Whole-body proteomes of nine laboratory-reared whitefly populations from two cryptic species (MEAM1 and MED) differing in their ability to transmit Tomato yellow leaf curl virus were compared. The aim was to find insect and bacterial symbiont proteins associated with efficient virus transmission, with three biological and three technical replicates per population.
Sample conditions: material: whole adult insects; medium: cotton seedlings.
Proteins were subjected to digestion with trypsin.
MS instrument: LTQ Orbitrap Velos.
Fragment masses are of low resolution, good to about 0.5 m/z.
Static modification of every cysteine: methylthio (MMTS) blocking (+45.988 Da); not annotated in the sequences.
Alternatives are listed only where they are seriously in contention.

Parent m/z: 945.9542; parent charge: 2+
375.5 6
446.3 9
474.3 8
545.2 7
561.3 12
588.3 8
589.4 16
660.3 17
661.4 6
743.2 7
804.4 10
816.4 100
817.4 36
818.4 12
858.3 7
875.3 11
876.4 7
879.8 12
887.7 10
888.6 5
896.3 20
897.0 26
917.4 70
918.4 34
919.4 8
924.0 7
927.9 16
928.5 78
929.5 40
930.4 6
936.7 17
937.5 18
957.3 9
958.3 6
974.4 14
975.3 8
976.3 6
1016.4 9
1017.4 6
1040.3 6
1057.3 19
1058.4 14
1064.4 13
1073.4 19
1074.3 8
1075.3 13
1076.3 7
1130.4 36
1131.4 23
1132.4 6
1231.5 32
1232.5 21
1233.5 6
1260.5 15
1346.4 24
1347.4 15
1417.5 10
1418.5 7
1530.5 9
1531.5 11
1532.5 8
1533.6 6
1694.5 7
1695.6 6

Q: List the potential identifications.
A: {"VPYNADTGGVTPMNIEGR": "99%"}

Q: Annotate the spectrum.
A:
mz,ion
816.4,y7
917.4,y8
817.4,y7 13C
1130.4,y11
918.4,y8 13C
1231.5,y12
1346.4,y13
1131.4,y11 13C
1232.5,y12 13C
896.3,y17(2+)
1057.3,b11-H2O
1073.4,y10
936.7,p-H2O(2+)
660.3,b6
1347.4,y13 13C
974.4,b10
1075.3,b11
875.3,b9
1531.5,y15
1417.5,b14 or y14
957.3,b10-NH3
1016.4,y9
1530.5,b15
1074.3,y10 13C
588.3,y5
975.3,b10 13C
1532.5,y15 13C
1694.5,y16
1076.3,b11 13C
545.2,b5
858.3,b9-NH3
876.4,b9 13C
743.2,b7-H2O
958.3,b10-NH3 13C
1695.6,y16 13C
1017.4,y9 13C
661.4,b6 13C

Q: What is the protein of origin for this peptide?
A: NADH dehydrogenase [ubiquinone] 1 beta subcomplex subunit 6 (BEMITA_LOCUS10180, A0A9P0AFB3), residues 5 to 22.

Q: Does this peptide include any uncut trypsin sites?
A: No.